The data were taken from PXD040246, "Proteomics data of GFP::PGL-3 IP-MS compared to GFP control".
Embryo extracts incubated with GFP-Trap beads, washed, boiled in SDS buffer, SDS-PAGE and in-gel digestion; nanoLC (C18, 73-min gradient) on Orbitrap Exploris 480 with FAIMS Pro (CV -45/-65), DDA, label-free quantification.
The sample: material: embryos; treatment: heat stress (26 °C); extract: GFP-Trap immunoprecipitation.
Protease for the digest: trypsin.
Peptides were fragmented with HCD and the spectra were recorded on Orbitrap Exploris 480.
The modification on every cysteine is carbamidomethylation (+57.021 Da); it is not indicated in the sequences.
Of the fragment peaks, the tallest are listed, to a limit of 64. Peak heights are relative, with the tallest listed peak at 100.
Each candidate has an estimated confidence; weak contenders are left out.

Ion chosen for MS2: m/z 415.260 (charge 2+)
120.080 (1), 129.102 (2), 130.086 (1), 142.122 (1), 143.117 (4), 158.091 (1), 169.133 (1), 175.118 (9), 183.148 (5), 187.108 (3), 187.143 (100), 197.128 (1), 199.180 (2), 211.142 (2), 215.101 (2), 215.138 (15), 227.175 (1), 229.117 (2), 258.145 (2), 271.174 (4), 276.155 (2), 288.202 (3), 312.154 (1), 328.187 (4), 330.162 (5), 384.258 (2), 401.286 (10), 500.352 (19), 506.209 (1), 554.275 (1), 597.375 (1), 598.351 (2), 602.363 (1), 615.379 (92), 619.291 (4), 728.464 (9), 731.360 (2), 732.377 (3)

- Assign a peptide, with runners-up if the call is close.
    TLDVLLR (secure, 99%)

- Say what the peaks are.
  187.143 -> a2 | 615.379 -> y5 | 500.352 -> y4 | 215.138 -> b2 | 401.286 -> y3 | 728.464 -> y6 | 175.118 -> y1 | 330.162 -> b3 | 271.174 -> y2-NH3 | 328.187 -> int. LDV | 187.108 -> int. DV-CO | 288.202 -> y2 | 384.258 -> y3-NH3 | 215.101 -> int. DV | 199.180 -> int. LL-CO | 229.117 -> int. LD | 598.351 -> y5-NH3 | 227.175 -> int. LL | 197.128 -> b2-H2O | 597.375 -> y5-H2O | 312.154 -> b3-H2O | 158.091 -> y1-NH3

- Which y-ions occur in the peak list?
  y1, y2, y3, y4, y5 and y6.

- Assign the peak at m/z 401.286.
  Peak at m/z 401.286, assigned y3: the last 3 residues (LLR), charge 1+.

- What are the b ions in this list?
  b2 and b3.

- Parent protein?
  BTB and MATH domain-containing protein 41 (bath-41, P41886), residues 284 to 290.